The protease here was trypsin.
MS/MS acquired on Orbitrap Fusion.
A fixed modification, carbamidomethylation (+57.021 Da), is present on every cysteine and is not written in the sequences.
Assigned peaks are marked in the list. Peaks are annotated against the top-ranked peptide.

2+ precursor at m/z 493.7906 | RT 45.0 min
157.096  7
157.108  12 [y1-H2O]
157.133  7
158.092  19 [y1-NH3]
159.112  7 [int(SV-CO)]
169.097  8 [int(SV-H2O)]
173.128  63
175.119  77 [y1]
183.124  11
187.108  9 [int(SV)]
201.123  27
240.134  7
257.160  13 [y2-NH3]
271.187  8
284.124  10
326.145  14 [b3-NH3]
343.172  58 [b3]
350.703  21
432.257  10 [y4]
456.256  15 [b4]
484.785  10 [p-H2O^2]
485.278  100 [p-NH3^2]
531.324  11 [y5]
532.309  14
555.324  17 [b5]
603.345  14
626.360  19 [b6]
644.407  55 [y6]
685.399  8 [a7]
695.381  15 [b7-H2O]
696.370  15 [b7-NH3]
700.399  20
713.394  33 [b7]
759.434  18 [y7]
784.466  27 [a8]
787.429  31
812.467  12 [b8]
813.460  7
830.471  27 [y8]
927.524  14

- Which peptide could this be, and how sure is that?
  1. RADLVASVR	99%

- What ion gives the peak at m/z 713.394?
  The ion observed at m/z 713.394 is b7. It represents the first 7 residues (RADLVAS), charge 1+.

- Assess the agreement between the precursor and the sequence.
  Expected m/z 493.7907; deviation -0.2 ppm.

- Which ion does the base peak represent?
  The ion p-NH3^2 accounts for m/z 485.278: the whole peptide after loss of ammonia.

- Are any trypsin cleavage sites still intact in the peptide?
  Missed sites: 1, after R1.